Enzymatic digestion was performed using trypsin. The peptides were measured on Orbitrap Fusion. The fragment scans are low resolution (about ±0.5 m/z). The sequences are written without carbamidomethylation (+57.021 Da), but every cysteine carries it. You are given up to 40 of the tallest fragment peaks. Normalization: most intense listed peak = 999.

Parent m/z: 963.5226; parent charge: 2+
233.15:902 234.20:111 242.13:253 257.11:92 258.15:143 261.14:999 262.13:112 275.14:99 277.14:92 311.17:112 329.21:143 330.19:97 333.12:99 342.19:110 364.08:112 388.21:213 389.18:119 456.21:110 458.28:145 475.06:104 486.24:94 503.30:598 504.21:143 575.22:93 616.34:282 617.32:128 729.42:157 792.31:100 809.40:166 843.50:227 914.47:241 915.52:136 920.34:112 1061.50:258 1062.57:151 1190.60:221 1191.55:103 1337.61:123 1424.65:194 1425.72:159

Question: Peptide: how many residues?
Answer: It contains 16 residues.

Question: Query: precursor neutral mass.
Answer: Subtract 1.00728 from the m/z and multiply the result by 2: 1925.031 Da.

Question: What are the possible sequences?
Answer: IFIQSFEFANLIDLQK
Posterior probability: 99%

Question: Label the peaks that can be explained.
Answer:
233.15: a2
257.11: y2-H2O
258.15: y2-NH3
261.14: b2
275.14: y2
388.21: y3
486.24: y4-NH3
503.30: y4
504.21: y4 M+1
616.34: y5
617.32: y5 M+1
729.42: y6
843.50: y7
914.47: y8
915.52: y8 M+1
1061.50: y9
1062.57: y9 M+1
1190.60: y10
1191.55: y10 M+1
1337.61: y11
1424.65: y12
1425.72: y12 M+1

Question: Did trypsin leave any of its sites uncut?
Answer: It has none.